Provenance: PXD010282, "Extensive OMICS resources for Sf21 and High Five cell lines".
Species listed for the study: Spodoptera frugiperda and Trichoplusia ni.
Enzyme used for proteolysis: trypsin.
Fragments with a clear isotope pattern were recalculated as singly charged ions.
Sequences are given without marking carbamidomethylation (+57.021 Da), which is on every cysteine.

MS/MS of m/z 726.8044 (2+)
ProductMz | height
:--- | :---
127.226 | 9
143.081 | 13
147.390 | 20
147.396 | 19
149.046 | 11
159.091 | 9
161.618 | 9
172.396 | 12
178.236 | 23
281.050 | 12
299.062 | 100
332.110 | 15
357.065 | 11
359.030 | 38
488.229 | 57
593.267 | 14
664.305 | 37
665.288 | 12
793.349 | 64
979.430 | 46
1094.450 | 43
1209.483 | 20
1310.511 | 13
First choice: AATDDWEASW[Oxidation]ER, 0.70
Observed mass: 1451.594 Da
Fragment assignments: y6 at 793.349 | y3-H2O at 488.229 | y7 at 979.430 | y8 at 1094.450 | y5 at 664.305 | y9 at 1209.483 | int TDD at 332.110 | y4 at 593.267 | y10 at 1310.511 | b2 at 143.081 | imm W at 159.091